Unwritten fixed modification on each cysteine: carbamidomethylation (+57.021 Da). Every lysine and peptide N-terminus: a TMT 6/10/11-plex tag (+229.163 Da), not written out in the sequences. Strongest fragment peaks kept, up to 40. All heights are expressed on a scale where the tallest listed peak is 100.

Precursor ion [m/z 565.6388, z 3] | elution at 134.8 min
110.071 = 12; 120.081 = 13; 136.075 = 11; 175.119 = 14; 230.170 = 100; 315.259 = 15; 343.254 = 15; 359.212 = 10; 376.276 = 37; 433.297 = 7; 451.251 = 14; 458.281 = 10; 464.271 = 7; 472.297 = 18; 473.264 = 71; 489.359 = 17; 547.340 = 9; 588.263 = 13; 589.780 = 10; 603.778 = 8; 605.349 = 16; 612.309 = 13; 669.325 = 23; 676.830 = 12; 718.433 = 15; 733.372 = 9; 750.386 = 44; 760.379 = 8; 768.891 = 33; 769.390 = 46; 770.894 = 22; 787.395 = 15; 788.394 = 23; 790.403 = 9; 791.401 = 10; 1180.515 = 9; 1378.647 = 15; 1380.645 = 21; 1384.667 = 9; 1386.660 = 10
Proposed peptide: IEYDTFGELK + a sodium ion in place of a proton (+21.982 Da) (site open)
Conf.: probable, 90%
Other candidates: none close
Observed mass: 1693.895 Da
Peak identities: 120.081 is imm F | 136.075 is imm Y | 230.170 is tag ion | 315.259 is a1 | 343.254 is b1 | 376.276 is y1 | 472.297 is b2 | 473.264 is y6++ | 489.359 is y2 | 612.309 is y8++ | 676.830 is y9++ | 750.386 is b4

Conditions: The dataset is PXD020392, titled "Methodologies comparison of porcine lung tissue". The sample under study is from Sus scrofa domesticus. The sample: material: lung tissue; tmt mix: control and hydrogen sulfide inhalation lung samples; fraction: fraction 4. The enzyme used for digestion was trypsin. Spectra were acquired by HCD fragmentation; the instrument was Orbitrap Fusion Lumos.